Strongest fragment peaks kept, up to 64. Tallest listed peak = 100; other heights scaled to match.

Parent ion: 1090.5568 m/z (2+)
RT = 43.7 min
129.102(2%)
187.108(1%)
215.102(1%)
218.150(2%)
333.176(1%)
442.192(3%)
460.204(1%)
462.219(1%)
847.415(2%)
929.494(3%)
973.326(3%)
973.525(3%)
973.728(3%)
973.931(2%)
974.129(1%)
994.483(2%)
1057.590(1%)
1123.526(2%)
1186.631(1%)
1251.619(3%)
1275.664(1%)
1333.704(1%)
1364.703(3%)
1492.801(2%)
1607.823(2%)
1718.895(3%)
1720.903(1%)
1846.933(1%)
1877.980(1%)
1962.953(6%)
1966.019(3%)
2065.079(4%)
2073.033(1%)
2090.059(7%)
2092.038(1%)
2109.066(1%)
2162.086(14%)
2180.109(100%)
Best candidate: DVSSALDKLKEFGNTLEDKA, 99%
Mods: none; Precursor error: -0.8 ppm; Matched intensity: 78%; Bond coverage: 13 of 19; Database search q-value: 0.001; Residues whose order the peaks leave open: S3-A5, G13-L16, K19-A20
Peak labels: {"2180.11": "precursor", "1962.95": "b18", "2065.08": "y19", "929.49": "b9", "1251.62": "y11", "1364.70": "y12", "1966.02": "y18", "442.19": "b5-H2O", "1718.90": "b16", "1607.82": "y14", "1123.53": "y10", "1492.80": "y13", "994.48": "y9", "218.15": "y2", "847.42": "y8", "2073.03": "b19-H2O", "333.18": "y3", "1057.59": "b10", "215.10": "b2", "462.22": "y4", "187.11": "a2", "1333.70": "b12", "460.20": "b5", "1720.90": "y15", "1186.63": "b11"}

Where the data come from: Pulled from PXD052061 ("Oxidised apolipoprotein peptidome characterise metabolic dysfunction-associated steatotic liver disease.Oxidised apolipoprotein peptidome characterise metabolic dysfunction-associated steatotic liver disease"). Sample source (organism): Homo sapiens. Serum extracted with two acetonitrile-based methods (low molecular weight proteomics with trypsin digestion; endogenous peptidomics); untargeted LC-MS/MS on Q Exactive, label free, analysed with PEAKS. Experimental condition: material: serum. Sample preparation did not include digestion with a protease. These spectra were measured on Q Exactive.